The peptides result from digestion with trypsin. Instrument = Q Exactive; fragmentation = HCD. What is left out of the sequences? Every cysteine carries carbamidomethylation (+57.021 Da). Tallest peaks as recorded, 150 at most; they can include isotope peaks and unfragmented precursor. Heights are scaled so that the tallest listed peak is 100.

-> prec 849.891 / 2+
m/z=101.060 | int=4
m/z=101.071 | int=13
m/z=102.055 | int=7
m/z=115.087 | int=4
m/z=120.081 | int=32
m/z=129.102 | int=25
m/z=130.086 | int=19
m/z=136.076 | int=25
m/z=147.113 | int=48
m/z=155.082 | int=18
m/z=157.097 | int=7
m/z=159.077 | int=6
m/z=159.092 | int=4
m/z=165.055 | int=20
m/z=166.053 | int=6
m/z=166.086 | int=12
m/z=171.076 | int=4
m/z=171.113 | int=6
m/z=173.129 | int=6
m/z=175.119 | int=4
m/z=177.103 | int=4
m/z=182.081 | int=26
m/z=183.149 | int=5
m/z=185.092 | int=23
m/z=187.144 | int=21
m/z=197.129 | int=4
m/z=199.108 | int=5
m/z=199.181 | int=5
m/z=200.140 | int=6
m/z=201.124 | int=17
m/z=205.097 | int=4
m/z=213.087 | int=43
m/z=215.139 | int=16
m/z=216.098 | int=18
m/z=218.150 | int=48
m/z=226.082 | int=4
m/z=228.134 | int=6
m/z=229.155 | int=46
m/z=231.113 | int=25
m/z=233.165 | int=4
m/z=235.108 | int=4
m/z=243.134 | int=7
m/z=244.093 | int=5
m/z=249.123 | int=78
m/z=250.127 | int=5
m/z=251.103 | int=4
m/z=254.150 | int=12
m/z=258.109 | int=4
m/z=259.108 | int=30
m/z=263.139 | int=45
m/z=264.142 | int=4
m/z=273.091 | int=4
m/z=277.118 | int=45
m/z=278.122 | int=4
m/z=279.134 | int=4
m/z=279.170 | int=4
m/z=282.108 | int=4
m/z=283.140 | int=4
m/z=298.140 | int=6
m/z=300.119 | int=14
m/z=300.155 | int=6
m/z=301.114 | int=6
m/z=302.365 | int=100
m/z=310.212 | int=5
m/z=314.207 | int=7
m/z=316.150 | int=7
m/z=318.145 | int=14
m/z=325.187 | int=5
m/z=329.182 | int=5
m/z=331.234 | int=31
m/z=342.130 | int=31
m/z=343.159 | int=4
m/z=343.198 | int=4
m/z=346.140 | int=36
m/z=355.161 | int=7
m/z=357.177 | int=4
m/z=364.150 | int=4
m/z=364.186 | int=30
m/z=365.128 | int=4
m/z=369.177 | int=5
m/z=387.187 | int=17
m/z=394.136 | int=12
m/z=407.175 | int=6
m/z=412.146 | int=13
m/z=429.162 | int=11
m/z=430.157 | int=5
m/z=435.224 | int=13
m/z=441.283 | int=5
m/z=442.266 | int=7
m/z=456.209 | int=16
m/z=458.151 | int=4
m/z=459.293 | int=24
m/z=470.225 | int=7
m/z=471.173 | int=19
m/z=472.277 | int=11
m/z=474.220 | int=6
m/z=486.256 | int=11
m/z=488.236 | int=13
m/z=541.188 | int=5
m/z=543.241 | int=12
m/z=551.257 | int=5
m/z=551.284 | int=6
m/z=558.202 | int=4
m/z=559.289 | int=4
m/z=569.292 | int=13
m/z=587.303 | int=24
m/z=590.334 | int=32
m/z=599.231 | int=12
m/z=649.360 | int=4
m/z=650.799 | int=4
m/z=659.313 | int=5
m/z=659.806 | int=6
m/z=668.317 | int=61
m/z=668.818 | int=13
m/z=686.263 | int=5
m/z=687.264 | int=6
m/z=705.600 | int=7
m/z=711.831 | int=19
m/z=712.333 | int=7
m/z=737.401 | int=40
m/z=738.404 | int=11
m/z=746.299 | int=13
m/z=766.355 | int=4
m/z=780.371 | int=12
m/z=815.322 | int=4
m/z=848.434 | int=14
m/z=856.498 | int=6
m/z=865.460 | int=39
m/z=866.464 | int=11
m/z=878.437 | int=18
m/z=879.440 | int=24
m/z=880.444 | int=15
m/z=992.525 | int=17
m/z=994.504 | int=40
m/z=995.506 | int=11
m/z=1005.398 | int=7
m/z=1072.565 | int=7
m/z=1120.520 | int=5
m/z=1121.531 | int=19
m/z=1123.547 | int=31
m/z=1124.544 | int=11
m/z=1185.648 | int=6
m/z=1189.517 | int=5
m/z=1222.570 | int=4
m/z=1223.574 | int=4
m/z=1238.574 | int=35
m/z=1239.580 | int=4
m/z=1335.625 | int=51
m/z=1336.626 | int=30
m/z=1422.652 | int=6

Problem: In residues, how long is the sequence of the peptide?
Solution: 14 residues long.

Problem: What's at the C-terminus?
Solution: Residue: lysine (K).

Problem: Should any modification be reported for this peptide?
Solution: No, none to report.

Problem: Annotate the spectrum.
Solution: 101.07 Imm-Q, 102.06 a(1), 120.08 Imm-F, 129.10 y(1)-H2O, 130.09 y(1)-NH3, 147.11 y(1), 157.10 internal-SP-CO, 185.09 internal-SP, 200.14 y(2)-H2O, 201.12 y(2)-NH3, 213.09 internal-PD, 218.15 y(2), 235.11 internal-FS, 249.12 a(2), 250.13 a(2) isotope, 258.11 internal-EQ, 259.11 b(2)-H2O, 277.12 b(2), 278.12 b(2) isotope, 282.11 internal-SPD-H2O, 300.12 internal-SPD, 314.21 y(3)-NH3, 331.23 y(3), 342.13 internal-PDE, 346.14 b(3)-H2O, 364.15 b(3), 407.18 internal-QFM, 429.16 internal-SPDE, 441.28 y(4)-H2O, 442.27 y(4)-NH3, 459.29 y(4), 471.17 internal-PDEE, 590.33 y(5), 599.23 internal-PDEEQ, 659.31 y(11)-H2O++, 659.81 y(11)-NH3++, 668.32 y(11)++, 668.82 y(11)++ isotope, 687.26 b(6)-H2O, 711.83 y(12)++, 712.33 y(12)++ isotope, 737.40 y(6), 738.40 y(6) isotope, 746.30 internal-PDEEQF, 865.46 y(7), 866.46 y(7) isotope, 994.50 y(8), 995.51 y(8) isotope, 1123.55 y(9), 1124.54 y(9) isotope, 1238.57 y(10), 1239.58 y(10) isotope, 1335.63 y(11), 1336.63 y(11) isotope, 1422.65 y(12)

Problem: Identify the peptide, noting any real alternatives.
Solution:
1. EFSPDEEQFMQLAK - 99%

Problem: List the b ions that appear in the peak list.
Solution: b2 and b3.